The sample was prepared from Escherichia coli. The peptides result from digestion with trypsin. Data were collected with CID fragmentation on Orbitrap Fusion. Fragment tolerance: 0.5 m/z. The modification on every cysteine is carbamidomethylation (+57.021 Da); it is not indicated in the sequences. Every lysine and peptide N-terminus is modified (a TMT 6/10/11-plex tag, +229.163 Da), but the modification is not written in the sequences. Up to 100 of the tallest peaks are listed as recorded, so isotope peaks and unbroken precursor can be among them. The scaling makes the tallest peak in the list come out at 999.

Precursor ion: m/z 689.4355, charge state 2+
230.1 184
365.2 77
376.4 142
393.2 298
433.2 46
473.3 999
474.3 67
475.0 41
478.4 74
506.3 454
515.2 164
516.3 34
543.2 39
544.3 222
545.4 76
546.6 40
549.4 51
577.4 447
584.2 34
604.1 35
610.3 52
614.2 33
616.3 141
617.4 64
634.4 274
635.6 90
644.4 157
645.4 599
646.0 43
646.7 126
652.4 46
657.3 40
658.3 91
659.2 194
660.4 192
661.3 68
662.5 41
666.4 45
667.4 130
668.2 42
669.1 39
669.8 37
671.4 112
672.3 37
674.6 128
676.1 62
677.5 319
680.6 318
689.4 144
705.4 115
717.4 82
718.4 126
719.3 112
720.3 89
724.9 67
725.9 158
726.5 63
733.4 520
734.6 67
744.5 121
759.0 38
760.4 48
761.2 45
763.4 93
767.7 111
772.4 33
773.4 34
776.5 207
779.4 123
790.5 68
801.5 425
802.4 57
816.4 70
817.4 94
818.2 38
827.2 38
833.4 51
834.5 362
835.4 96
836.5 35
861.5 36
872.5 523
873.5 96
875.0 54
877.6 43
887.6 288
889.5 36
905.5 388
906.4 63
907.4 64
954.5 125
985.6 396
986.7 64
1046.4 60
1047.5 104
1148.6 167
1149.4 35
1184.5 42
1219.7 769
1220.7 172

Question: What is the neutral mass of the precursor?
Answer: Using (m/z − 1.00728) × 2, the mass is 1376.856 Da.

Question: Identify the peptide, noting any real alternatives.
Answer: YIAGVTAPK
Reliability: 0.99
Next best: none found

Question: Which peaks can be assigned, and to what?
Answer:
a(1): 365.2
b(1): 393.2
y(2): 473.3
y(2) iso1: 474.3
a(2): 478.4
b(2): 506.3
y(3): 544.3
y(3) iso1: 545.4
a(3): 549.4
b(3): 577.4
b(4)-18: 616.3
b(4)-18 iso1: 617.4
b(4): 634.4
y(4): 645.4
parent-18^2+: 680.6
y(5)-18: 726.5
b(5): 733.4
b(5) iso1: 734.6
y(5): 744.5
y(6): 801.5
y(6) iso1: 802.4
b(6)-18: 816.4
b(6): 834.5
b(6) iso1: 835.4
y(7): 872.5
y(7) iso1: 873.5
a(7): 877.6
b(7)-18: 887.6
b(7): 905.5
b(7) iso1: 906.4
y(8): 985.6
y(8) iso1: 986.7

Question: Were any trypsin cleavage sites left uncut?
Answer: None present.

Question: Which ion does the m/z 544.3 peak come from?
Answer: It is y(3) at m/z 544.3: the last 3 residues (APK), charge 1+.

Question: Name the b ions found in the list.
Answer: b1, b2, b3, b4, b5, b6 and b7.